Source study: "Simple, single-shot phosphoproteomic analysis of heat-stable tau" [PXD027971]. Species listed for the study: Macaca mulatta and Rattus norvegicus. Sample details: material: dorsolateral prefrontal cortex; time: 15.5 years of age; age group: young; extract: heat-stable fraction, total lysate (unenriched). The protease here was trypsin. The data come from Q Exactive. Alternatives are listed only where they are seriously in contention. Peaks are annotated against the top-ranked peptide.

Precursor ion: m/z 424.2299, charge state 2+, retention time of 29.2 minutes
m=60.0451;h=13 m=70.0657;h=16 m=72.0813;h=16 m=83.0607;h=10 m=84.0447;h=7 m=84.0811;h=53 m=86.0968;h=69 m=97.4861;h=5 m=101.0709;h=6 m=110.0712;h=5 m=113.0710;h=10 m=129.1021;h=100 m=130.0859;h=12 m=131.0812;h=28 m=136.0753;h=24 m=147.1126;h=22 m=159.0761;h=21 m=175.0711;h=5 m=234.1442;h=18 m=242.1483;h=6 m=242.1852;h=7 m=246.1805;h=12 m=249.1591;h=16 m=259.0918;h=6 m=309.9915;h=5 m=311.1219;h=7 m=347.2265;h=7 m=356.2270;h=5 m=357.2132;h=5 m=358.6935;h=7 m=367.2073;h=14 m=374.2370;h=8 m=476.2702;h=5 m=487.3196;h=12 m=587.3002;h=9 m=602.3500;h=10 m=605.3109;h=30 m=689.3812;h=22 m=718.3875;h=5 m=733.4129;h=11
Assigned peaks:
m/z 147.1126: y1
m/z 246.1805: y2
m/z 374.2370: y3
m/z 487.3196: y4
m/z 602.3500: y5
m/z 689.3812: y6
m/z 159.0761: b2
m/z 129.1021: y1-H2O
m/z 130.0859: y1-NH3
m/z 356.2270: y3-H2O
m/z 357.2132: y3-NH3
m/z 131.0812: a2
m/z 60.0451: S immonium
m/z 72.0813: V immonium
m/z 84.0447: Q-NH3 immonium
m/z 84.0811: K-NH3 immonium
m/z 86.0968: L/I immonium
m/z 101.0709: Q immonium
Candidates: {"ASSDIQVK": 0.95, "SASDINLK": 0.05}
More than one sequence is compatible with the scan.
Formula: C35H62N10O14 | Backbone bonds with an ion: 6 of 7